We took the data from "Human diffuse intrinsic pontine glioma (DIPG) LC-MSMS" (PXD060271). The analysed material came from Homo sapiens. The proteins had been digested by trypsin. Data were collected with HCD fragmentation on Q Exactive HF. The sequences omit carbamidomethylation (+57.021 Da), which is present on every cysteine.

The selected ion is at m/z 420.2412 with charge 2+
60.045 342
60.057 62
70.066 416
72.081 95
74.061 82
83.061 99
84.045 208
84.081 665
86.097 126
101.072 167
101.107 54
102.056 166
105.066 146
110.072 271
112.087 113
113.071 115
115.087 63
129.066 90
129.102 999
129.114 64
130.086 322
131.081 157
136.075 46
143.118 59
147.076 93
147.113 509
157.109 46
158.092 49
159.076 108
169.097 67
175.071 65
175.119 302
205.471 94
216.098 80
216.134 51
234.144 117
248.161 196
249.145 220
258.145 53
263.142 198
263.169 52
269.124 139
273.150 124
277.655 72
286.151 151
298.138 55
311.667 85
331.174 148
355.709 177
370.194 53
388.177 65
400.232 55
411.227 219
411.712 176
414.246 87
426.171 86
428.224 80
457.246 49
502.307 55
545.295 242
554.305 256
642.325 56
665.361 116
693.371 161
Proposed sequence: SSRPPPAK
ID confidence: 0.95
Molecular formula: C36H62N12O11 | Monoisotopic mass: 838.4661 Da | Share of listed intensity explained: 44% | Protein match: 28S rRNA (cytosine(4447)-C(5))-methyltransferase (NOP2, P46087) | Species: Homo sapiens | Order not fixed by the main ion series: none
Peak identities:
a1: 60.045
imm(P): 70.066
imm(K-NH3): 84.081
imm(K): 101.107
imm(R-NH3): 112.087
y1-H2O: 129.102
imm(R): 129.114
y1-NH3: 130.086
a2: 147.076
y1: 147.113
b2: 175.071
b5++: 263.142
b6++: 311.667
b3: 331.174
a4: 400.232
b4: 428.224
b7: 693.371